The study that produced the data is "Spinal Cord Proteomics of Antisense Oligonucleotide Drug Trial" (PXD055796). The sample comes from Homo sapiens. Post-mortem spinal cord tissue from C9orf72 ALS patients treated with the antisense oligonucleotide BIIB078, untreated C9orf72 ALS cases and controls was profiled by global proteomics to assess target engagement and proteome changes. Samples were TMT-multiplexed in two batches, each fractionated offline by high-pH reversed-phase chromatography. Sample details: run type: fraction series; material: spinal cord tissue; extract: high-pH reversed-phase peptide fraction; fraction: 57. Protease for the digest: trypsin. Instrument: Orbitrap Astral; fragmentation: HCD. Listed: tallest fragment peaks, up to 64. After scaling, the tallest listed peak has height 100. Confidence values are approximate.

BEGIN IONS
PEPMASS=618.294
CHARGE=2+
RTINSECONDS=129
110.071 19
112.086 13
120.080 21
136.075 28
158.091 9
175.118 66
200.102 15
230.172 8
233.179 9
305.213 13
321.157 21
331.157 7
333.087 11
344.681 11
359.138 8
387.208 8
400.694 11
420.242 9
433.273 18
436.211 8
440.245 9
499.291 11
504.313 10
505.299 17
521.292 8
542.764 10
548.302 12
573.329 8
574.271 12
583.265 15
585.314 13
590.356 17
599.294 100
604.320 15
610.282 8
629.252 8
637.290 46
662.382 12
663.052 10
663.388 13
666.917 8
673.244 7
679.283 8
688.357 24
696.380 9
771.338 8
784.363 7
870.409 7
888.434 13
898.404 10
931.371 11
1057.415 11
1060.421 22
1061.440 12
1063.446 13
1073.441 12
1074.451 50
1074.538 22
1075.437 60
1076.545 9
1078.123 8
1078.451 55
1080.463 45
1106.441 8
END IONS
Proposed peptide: [TMTpro]-C[Carbamidomethyl]GDFNYR
Est. probability: 95%
Calculated monoisotopic mass: 1234.5725 Da
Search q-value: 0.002
Measured neutral mass: 1234.573 Da
Order taken from the database: G2-D3
Marked peaks: 112.086 [immonium R-17], 120.080 [immonium F], 136.075 [immonium Y], 158.091 [y1-17], 175.118 [y1], 305.213 [intact tag], 321.157 [y2-17], 599.294 [y4], 637.290 [b3], 771.338 [y6], 784.363 [b4], 870.409 [a5], 898.404 [b5]